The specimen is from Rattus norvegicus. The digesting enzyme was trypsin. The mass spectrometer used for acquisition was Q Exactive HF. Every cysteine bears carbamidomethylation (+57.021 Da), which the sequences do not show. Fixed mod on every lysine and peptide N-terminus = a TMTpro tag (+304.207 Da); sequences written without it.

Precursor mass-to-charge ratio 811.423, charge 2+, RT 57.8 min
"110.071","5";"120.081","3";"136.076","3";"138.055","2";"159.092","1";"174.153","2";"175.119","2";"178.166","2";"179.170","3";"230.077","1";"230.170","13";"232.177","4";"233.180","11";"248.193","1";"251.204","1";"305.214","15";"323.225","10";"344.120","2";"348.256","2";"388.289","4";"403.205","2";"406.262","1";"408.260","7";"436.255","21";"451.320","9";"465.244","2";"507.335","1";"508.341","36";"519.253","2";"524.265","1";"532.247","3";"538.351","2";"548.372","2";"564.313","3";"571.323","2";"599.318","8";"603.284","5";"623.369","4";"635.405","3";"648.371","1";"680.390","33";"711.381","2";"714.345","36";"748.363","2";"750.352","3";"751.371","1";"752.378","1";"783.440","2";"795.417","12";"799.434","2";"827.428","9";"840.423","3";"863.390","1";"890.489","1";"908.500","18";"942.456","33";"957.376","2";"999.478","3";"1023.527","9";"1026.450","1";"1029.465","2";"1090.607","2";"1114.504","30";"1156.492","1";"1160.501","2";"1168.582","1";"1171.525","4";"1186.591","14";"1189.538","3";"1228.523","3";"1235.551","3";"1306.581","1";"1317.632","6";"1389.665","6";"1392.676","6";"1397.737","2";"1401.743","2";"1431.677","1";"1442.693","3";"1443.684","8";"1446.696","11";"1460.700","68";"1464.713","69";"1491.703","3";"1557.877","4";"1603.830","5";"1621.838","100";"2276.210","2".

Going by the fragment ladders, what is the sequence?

The neutral mass calculated from the precursor m/z 811.423 and charge 2+ is 1620.831 Da.

y ladder as read from the C-terminus, with water plus a proton (19.018) as the base:
y1 451.320: +432.302 = K(+304.21)
y2 508.341: +57.021 = G
y3 623.369: +115.028 = D
y4 680.390: +57.021 = G
y5 795.417: +115.027 = D
y6 908.500: +113.083 = L/I
y7 1023.527: +115.027 = D
y8 1186.591: +163.064 = Y
From the final y ion to the full peptide (MH+): 435.25 = M with the terminal +304.21

Reading the b ions from the N-terminus, with a proton (1.007) as the start:
b1 436.255: +435.248 = M with the terminal +304.21
b2 599.318: +163.063 = Y
b3 714.345: +115.027 = D
b4 827.428: +113.083 = L/I
b5 942.456: +115.028 = D
b6 999.478: +57.022 = G
b7 1114.504: +115.026 = D
b8 1171.525: +57.021 = G
From the last b ion up to MH+ less water: 432.30 = K(+304.21)

Result: MYDLDGDGK, 1620.831 Da (calculated). The ladders do not distinguish L from I.

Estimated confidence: confident, 99%
Assigned peaks: [(1621.84, "p"), (508.34, "y2"), (714.35, "b3"), (942.46, "b5"), (680.39, "y4"), (1114.50, "b7"), (436.26, "b1"), (908.50, "y6"), (305.21, "tag ion"), (1186.59, "y8"), (795.42, "y5"), (827.43, "b4"), (451.32, "y1"), (1023.53, "y7"), (599.32, "b2"), (408.26, "a1"), (1171.53, "b8"), (623.37, "y3"), (999.48, "b6"), (136.08, "Y immonium"), (571.32, "a2"), (799.43, "a4"), (230.08, "internal GDG"), (1168.58, "y8-H2O"), (890.49, "y6-H2O")]